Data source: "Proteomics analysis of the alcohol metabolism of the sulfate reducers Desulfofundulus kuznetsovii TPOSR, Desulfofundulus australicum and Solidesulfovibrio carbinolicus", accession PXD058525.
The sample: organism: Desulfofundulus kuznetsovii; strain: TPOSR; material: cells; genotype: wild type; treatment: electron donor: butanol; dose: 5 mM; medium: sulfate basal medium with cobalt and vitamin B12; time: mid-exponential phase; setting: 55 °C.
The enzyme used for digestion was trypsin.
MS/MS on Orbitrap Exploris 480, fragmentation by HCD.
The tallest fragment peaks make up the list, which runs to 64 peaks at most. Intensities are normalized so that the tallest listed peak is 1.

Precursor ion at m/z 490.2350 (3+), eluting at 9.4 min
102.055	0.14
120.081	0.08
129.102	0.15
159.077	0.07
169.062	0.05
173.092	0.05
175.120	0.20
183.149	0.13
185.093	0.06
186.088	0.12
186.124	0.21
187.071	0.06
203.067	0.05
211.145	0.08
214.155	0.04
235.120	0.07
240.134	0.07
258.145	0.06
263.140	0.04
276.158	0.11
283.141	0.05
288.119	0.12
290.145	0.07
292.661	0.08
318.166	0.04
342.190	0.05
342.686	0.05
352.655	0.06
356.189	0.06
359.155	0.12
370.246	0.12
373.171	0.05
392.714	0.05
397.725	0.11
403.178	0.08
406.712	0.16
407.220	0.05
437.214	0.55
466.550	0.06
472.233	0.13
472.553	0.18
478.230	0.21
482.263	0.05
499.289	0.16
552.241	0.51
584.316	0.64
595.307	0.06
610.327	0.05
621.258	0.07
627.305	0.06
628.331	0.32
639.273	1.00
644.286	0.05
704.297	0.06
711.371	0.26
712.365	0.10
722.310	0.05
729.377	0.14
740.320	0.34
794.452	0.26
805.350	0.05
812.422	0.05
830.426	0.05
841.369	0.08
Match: KQIEETTSDFDR
Reliability: high, 99%
Mods: none; Chemical formula: C61H97N17O25; Theoretical neutral mass: 1467.6842 Da; Share of listed intensity explained: 53%; Residues whose order the peaks leave open: K1-I3
Assignments:
mz,ion
639.273,y5
437.214,y3
552.241,y4
740.320,y6
628.331,b5
711.371,b6-18
175.120,y1
406.712,b7-18^2
499.289,b4
729.377,b6
102.055,imm(E)
370.246,b3
120.081,imm(F)
841.369,y7
290.145,y2
240.134,b2-17
621.258,y5-18
356.189,b6-18^2
203.067,internal SD
482.263,b4-17
812.422,b7-18
722.310,y6-18
610.327,b5-18
830.426,b7